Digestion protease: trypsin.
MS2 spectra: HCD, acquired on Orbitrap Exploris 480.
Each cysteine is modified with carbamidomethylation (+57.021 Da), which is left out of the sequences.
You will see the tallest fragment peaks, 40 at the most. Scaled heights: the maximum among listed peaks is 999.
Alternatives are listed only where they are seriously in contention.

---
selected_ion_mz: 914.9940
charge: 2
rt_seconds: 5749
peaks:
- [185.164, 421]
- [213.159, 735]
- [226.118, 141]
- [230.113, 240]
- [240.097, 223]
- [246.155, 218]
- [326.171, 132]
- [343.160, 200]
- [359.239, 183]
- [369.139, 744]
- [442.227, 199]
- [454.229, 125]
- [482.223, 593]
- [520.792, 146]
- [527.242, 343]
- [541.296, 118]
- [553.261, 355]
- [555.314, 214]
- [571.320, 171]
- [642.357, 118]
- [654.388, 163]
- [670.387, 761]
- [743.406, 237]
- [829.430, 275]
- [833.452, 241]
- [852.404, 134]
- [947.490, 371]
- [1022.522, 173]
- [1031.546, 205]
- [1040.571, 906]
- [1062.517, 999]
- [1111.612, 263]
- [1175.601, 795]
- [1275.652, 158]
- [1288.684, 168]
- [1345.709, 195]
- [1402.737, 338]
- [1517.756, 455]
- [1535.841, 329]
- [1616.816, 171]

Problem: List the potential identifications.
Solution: VLVDGGLIDNYPVDIAR
Confidence: very strong

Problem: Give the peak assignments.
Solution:
- 185.16: a2
- 213.16: b2
- 246.16: y2
- 343.16: int IDN
- 359.24: y3
- 541.30: b6
- 670.39: y6
- 833.45: y7
- 947.49: y8
- 1062.52: y9
- 1175.60: y10
- 1288.68: y11
- 1345.71: y12
- 1402.74: y13
- 1517.76: y14
- 1616.82: y15